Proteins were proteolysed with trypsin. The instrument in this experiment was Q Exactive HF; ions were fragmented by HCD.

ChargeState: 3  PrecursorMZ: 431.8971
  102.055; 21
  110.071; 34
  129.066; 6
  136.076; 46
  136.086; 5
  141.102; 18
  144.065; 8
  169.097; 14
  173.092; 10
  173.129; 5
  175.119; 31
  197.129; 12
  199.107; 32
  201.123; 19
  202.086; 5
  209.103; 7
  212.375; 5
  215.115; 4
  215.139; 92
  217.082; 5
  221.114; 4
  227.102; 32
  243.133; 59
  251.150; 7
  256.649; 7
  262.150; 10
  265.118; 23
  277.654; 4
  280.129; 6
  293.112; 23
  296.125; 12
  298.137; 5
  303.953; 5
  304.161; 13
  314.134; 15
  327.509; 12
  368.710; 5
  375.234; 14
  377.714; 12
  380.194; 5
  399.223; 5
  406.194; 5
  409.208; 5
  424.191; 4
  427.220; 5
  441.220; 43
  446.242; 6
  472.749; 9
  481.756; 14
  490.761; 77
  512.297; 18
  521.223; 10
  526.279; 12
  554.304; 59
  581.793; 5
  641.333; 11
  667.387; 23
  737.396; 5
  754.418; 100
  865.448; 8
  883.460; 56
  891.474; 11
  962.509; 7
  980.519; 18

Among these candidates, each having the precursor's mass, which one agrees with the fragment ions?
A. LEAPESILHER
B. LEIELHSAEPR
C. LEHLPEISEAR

Answer: A

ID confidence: high
Peak annotations:
- immonium E, 102.055
- immonium H, 110.071
- internal-AP-CO, 141.102
- internal-AP, 169.097
- internal-SI-CO, 173.129
- y1, 175.119
- internal-PE-CO, 199.107
- internal-SI, 201.123
- a2, 215.139
- internal-ES, 217.082
- y3(2+), 221.114
- internal-PE, 227.102
- b2, 243.133
- internal-LH, 251.150
- y4(2+), 277.654
- internal-EAP-H2O, 280.129
- internal-PES-H2O, 296.125
- internal-EAP, 298.137
- y2, 304.161
- internal-PES, 314.134
- y8(3+), 327.509
- y6-H2O(2+), 368.710
- y6(2+), 377.714
- internal-LHE, 380.194
- y3-NH3, 424.191
- internal-PESI, 427.220
- y3, 441.220
- y8-H2O(2+), 481.756
- y8(2+), 490.761
- y9(2+), 526.279
- y4, 554.304
- y10-H2O(2+), 581.793
- y5, 667.387
- y6-NH3, 737.396
- y6, 754.418
- y7-H2O, 865.448
- y7, 883.460
- y8-H2O, 962.509
- y8, 980.519